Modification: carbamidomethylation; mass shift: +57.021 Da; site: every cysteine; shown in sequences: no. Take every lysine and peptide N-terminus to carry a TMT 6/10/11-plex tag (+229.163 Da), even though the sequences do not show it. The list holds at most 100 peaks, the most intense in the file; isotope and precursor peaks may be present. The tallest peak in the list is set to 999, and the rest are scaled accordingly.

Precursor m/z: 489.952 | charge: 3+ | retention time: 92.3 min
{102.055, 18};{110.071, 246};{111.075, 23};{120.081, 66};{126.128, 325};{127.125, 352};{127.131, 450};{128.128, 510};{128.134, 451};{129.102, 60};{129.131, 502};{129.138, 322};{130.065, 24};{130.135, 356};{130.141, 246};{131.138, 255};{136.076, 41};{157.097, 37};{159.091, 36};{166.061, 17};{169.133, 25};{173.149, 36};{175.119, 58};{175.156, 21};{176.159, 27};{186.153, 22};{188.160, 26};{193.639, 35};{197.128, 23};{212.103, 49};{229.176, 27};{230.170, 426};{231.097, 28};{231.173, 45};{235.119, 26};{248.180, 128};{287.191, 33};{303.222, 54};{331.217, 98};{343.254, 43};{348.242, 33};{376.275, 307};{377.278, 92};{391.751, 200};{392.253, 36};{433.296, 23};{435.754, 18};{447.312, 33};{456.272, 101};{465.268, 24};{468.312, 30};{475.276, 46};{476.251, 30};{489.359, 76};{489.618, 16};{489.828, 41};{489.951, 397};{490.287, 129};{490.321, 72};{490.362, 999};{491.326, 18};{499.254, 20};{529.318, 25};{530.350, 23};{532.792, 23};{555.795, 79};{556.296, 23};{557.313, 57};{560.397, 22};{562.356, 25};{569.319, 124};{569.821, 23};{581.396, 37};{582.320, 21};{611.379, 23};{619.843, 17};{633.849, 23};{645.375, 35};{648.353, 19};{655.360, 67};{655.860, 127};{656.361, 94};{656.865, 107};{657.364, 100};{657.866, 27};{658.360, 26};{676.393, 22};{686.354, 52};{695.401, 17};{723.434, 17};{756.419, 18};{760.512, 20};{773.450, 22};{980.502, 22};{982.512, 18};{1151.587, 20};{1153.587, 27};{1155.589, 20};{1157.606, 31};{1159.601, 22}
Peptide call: TPEELSAIK + a sodium ion in place of a proton (+21.982 Da) (site open), probability 90%
Protein match: Annexin A5 (Anxa5, P48036) | Protein's organism: Mus musculus
Marked peaks:
128.13	reporter ion
129.13	reporter ion
128.13	reporter ion
127.13	reporter ion
230.17	whole tag
489.95	prec+++
130.14	reporter ion
127.13	reporter ion
126.13	reporter ion
129.14	reporter ion
376.28	y1
131.14	reporter ion
130.14	reporter ion
490.29	prec+++ 13C
569.32	y8++
456.27	y6++
331.22	b1
377.28	y1 13C
557.31	b3
303.22	a1
231.17	whole tag 13C
529.32	a3
569.82	y8++ 13C
560.40	y3
760.51	y5
102.06	imm. E

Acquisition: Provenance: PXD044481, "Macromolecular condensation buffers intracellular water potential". Sample source (organism): Mus musculus. Experimental condition: material: primary lung fibroblasts; tmt channels: control, hypoosmotic, hyperosmotic, low temperature, high temperature (duplicates) mixed in one run. The digesting enzyme was trypsin. How were the spectra acquired? On Q Exactive, using HCD.